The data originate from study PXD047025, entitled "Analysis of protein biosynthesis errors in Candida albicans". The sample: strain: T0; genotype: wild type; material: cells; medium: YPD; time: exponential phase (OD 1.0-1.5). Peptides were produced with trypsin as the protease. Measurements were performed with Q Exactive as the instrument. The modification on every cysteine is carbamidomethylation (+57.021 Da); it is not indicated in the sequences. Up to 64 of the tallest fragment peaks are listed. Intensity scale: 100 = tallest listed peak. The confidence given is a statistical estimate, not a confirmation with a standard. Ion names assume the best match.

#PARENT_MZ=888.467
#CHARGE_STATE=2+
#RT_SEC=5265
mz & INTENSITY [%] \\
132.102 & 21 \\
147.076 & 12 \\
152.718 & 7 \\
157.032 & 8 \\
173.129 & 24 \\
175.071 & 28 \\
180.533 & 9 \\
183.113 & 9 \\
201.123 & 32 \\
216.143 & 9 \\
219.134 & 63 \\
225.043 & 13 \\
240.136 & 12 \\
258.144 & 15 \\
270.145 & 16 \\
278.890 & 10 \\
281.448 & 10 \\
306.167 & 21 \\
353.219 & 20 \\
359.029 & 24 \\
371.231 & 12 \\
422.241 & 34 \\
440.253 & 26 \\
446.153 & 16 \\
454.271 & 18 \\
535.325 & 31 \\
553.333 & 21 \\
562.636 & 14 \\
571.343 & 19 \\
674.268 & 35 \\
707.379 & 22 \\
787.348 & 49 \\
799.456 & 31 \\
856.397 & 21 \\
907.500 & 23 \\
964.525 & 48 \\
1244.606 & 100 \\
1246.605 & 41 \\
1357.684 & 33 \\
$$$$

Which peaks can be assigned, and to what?
- 132.102: y1
- 219.134: y2
- 306.167: y3
- 258.144: b3
- 371.231: b4
- 571.343: b6
- 799.456: b8
- 1244.606: b13
- 1357.684: b14
- 201.123: y2-18
- 240.136: b3-18
- 353.219: b4-18
- 440.253: b5-18
- 553.333: b6-18
- 147.076: SS-28 internal
- 175.071: SS internal

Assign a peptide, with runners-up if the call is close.
VGTLSILDAGDSDILSSI
ID confidence: almost certain, 99%

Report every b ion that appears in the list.
b3, b4, b6, b8, b13 and b14.